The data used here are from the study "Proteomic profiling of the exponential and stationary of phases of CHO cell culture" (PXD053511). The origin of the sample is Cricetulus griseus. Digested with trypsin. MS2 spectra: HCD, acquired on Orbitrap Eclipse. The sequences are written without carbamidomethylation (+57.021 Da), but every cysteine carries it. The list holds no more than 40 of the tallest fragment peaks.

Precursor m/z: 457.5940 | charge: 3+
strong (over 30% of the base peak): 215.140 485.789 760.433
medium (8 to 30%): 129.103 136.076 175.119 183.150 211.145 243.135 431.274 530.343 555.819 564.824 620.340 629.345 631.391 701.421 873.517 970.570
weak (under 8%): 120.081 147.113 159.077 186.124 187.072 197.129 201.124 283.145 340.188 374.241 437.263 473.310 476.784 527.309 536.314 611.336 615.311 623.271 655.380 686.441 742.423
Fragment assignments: {"y1": 175.119, "y3": 431.274, "y4": 530.343, "y5": 631.391, "y6": 760.433, "y7": 873.517, "y7++": 437.263, "y8": 970.570, "y8++": 485.789, "y9++": 536.314, "y10++": 564.824, "y11++": 629.345, "b2": 243.135, "b6": 611.336, "y6-H2O": 742.423, "y8-H2O++": 476.784, "y9-H2O++": 527.309, "y10-H2O++": 555.819, "y11-H2O++": 620.340, "a2": 215.140, "int. GT": 159.077, "int. PL-CO": 183.150, "int. EG": 187.072, "int. TV": 201.124, "int. PL": 211.145, "int. PLE": 340.188}
Leading candidate: IEGTPLETVQKR, 99%
Formula: C59H103N17O20
Calculated monoisotopic mass: 1369.7565 Da
Backbone bonds with an ion: 10 of 11
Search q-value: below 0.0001
Source protein: NADH dehydrogenase [ubiquinone] 1 beta subcomplex subunit 3 (Ndufb3, G3HUK4)
Protein positions: 25-36
Protein's organism: Cricetulus griseus
Residues the ladder does not order: Q10-K11